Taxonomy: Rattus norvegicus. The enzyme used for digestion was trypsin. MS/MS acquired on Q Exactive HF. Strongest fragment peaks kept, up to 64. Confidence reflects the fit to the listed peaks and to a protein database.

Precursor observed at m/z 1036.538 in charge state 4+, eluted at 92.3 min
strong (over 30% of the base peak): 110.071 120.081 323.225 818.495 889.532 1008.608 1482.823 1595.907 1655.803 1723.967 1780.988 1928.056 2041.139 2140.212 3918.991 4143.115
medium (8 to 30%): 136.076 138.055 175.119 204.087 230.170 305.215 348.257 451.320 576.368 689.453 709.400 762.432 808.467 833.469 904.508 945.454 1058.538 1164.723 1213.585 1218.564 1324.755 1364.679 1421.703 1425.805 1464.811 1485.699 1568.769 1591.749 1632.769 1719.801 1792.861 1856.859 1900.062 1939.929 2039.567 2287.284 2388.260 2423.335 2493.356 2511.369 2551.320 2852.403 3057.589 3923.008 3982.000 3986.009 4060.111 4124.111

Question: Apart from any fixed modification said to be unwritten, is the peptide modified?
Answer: Yes, list a TMTpro tag on the N-terminus, a TMTpro tag on K1, carbamidomethylation on C6 and oxidation on M31.

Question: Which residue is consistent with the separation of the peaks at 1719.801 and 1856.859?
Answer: The residue matching the gap of 137.058 is histidine (H), residue mass 137.059.

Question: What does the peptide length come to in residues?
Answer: Residue count: 33.

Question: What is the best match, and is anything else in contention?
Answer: [TMTpro]-K[TMTpro]LADQC[Carbamidomethyl]TGLQGFLVFHSFGGGTGSGFTSLLM[Oxidation]ER
Match probability: 99%

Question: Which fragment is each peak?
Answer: 1780.988 b(11), 1928.056 b(12), 2041.139 b(13), 4143.115 prec, 110.071 imm H, 1595.907 b(9), 1723.967 b(10), 2140.212 b(14), 1482.823 b(8), 120.081 imm F, 1655.803 y(17)-CH4SO, 1421.703 y(15)-CH4SO, 1792.861 y(18)-CH4SO, 1900.062 a(12), 2511.369 b(17), 1719.801 y(17), 1568.769 y(16)-CH4SO, 1485.699 y(15), 1856.859 y(18), 1425.805 b(7), 1632.769 y(16), 2287.284 b(15), 175.119 y(1), 1939.929 y(19)-CH4SO, 2493.356 b(17)-H2O, 3057.589 b(24)-NH3, 305.215 cleaved tag, 1324.755 b(6), 1164.723 b(5), 1213.585 y(11), 1364.679 y(14)-CH4SO, 1464.811 b(8)-H2O

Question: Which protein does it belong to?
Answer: Tubulin alpha-1A chain (Tuba1a, P68370), residues 124 to 156 (not unique: other genes encoding it, 3).

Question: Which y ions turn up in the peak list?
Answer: y1, y11, y15, y16, y17 and y18.